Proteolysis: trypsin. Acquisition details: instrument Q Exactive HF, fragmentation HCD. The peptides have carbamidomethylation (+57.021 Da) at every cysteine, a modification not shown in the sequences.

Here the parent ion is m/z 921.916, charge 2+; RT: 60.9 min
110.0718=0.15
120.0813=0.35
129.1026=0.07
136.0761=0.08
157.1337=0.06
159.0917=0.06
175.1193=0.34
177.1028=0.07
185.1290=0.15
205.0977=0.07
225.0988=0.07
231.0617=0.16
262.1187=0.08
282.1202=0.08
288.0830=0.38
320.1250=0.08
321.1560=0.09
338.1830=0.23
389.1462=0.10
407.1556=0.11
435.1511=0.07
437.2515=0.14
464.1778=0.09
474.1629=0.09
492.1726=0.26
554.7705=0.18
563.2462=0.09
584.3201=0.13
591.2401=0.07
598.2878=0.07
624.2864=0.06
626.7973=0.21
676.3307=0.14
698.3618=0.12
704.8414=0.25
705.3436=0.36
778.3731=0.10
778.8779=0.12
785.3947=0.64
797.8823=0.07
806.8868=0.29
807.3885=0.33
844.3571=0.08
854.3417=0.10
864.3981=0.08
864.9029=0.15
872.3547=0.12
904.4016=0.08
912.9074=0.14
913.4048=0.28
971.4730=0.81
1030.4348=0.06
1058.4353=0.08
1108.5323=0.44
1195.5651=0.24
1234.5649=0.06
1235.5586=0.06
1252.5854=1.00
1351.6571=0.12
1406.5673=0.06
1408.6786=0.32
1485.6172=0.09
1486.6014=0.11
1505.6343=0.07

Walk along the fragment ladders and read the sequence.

The uncharged mass of the precursor at m/z 921.916 (2+) is 1841.817 Da.

y series (read from the C-terminus; start 19.018, water plus a proton):
y1 175.1193: +156.1015 = R
y2 338.1830: +163.0637 = Y
y3 437.2515: +99.0685 = V
y4 584.3201: +147.0686 = F
y5 698.3618: +114.0417 = N
y6 785.3947: +87.0329 = S
y7 971.4730: +186.0783 = W
y8 1108.5323: +137.0593 = H
y9 1195.5651: +87.0328 = S
y10 1252.5854: +57.0203 = G
y11 1351.6571: +99.0717 = V
y12 1408.6786: +57.0215 = G
Remaining mass between the last y ion and MH+: 434.15 = an unresolved gap

The b ladder begins at 1.007 (a proton) and is read from the N-terminus:
b2 231.0617: +230.0544 = maybe D + D
b3 288.0830: +57.0213 = G
b4 435.1511: +147.0681 = F
b5 492.1726: +57.0215 = G
b6 591.2401: +99.0675 = V
b ion 872.3547: +281.1146 = an unresolved gap
b ion 1058.4353: +186.0806 = W
b ion 1406.5673: +348.1320 = an unresolved gap
b ion 1505.6343: +99.0670 = V
Step from the last b ion to MH+ less water: 319.18 = possibly R + Y (order not shown)

Partial sequence: [230.0544 Da]GFGVGSHWSNFVYR.

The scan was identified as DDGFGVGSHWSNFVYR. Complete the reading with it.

230.0544 Da is DD, whose residues add up to 230.054.
Total: 1841.812 Da calculated, 1841.817 Da from the precursor.

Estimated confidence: 99%
Peak annotations:
175.1193 y1
338.1830 y2
437.2515 y3
584.3201 y4
698.3618 y5
785.3947 y6
971.4730 y7
1108.5323 y8
554.7705 y8(2+)
1195.5651 y9
598.2878 y9(2+)
1252.5854 y10
626.7973 y10(2+)
1351.6571 y11
676.3307 y11(2+)
1408.6786 y12
704.8414 y12(2+)
778.3731 y13(2+)
806.8868 y14(2+)
864.3981 y15(2+)
231.0617 b2
288.0830 b3
435.1511 b4
492.1726 b5
591.2401 b6
872.3547 b9
1058.4353 b10
1406.5673 b13
1505.6343 b14
321.1560 y2-NH3
1234.5649 y10-H2O
1235.5586 y10-NH3
797.8823 y14-H2O(2+)
474.1629 b5-H2O
854.3417 b9-H2O
407.1556 a4
464.1778 a5
563.2462 a6
844.3571 a9
1030.4348 a10
912.9074 parent-H2O(2+)
913.4048 parent-NH3(2+)
177.1028 GF-CO internal
205.0977 GF internal
225.0988 SH internal
262.1187 NF internal
282.1202 GSH internal
320.1250 DGF internal
110.0718 imm(H)
120.0813 imm(F)
136.0761 imm(Y)
159.0917 imm(W)
705.3436 y12(2+) iso1
778.8779 y13(2+) iso1
807.3885 y14(2+) iso1
864.9029 y15(2+) iso1